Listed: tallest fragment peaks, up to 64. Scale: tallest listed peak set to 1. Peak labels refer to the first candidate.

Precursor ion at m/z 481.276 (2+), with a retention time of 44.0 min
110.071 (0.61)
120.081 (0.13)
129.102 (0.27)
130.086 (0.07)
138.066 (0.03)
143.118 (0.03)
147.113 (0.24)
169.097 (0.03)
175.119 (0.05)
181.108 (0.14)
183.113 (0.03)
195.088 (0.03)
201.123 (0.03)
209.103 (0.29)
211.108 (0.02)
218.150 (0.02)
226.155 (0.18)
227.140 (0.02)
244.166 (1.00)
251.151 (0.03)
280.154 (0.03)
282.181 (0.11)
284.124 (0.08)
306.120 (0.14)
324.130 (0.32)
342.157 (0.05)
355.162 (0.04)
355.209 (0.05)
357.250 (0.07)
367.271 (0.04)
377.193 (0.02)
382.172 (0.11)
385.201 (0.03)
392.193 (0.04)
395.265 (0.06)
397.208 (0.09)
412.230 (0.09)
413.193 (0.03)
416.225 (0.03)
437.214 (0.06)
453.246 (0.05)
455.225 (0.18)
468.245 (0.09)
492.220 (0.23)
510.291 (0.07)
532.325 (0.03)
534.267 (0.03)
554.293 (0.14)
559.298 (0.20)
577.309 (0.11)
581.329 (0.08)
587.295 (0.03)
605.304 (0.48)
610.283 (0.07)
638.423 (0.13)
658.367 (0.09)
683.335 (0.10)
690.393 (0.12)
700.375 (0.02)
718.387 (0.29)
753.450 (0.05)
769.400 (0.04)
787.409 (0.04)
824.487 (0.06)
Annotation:
y2 244.166
imm. H 110.071
b6 605.304
b3 324.130
b7 718.387
b2 209.103
y1-18 129.102
y1 147.113
b5 492.220
y2-18 226.155
b3-18 306.120
a2 181.108
y6 638.423
a7 690.393
a6 577.309
PAL internal 282.181
DPAL internal 397.208
ADP internal 284.124
y3 357.250
y1-17 130.086
y8 824.487
PALL internal 395.265
y7 753.450
ADPA internal 355.162
PA internal 169.097
b6-18 587.295
b7-18 700.375
y2-17 227.140
Match: HADPALLPK, 0.99
Modifications: none | Theoretical neutral mass: 960.5393 Da | Explained intensity: 71% | Bonds covered: 7 of 8 | From protein: N-acetyl-gamma-glutamyl-phosphate reductase (argC, A0A857DG37) | Protein positions: 114-122 | Species: Dehalobacter restrictus

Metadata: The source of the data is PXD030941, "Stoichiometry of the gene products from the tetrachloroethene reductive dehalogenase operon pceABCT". Source species: Dehalobacter restrictus. Cell-free extracts and soluble and membrane fractions from cultures grown on H2 with tetrachloroethene were analysed by discovery shotgun proteomics. These runs guided peptide selection for a targeted, heavy-peptide quantification. The proteins had been digested by trypsin. Acquired on Orbitrap Exploris 480 with HCD.